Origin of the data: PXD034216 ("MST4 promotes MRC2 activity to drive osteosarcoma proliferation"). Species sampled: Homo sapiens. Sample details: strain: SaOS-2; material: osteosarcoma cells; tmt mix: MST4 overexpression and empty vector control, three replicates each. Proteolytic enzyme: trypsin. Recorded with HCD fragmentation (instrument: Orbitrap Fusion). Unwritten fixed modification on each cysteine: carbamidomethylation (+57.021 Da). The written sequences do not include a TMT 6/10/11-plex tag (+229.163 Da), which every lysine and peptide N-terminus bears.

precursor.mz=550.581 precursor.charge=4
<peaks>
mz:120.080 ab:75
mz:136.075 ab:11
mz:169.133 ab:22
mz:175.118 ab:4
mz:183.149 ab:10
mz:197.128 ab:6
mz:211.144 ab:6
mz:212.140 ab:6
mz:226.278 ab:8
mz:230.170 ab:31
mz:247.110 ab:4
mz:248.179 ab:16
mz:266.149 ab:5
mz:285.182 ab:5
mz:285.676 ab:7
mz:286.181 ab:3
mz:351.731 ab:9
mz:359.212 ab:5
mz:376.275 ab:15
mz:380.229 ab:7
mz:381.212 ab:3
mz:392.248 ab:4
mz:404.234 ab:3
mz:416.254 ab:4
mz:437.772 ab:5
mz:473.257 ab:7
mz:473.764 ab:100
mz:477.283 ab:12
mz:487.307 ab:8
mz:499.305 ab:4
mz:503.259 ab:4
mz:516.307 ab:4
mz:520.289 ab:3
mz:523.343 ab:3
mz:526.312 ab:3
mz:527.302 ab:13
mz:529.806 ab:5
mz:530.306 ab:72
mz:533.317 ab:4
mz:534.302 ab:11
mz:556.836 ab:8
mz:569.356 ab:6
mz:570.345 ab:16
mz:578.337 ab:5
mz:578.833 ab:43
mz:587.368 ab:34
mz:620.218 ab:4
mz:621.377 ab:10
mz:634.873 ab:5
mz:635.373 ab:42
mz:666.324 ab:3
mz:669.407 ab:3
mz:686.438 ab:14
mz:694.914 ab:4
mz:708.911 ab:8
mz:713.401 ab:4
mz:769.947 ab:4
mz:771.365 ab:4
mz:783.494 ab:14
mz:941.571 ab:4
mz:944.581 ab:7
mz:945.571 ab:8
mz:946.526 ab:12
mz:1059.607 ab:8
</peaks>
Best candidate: KDEDIPLFPVQT(-18.01)K - high
Modified residues: dehydration on T12
Share of listed intensity explained: 71%
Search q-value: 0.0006
Protein match: ATP-dependent RNA helicase DDX24 (DDX24, Q9GZR7)
Location: 708-720
Measured neutral mass: 2198.295 Da
Interpreted peaks:
imm(F) 120.080
internal PV-CO 169.133
internal IP-CO 183.149
internal PV 197.128
internal IP 211.144
cleaved tag 230.170
y3-H2O²⁺ 285.182
y3-NH3²⁺ 285.676
b2²⁺ 351.731
y1 376.275
y5²⁺ 392.248
b3²⁺ 416.254
b4²⁺ 473.764
b5²⁺ 530.306
y3-H2O 569.356
y3-NH3 570.345
b6²⁺ 578.833
y3 587.368
b7²⁺ 635.373
y4-NH3 669.407
y4 686.438
b8²⁺ 708.911
y5 783.494
b4 946.526
b5 1059.607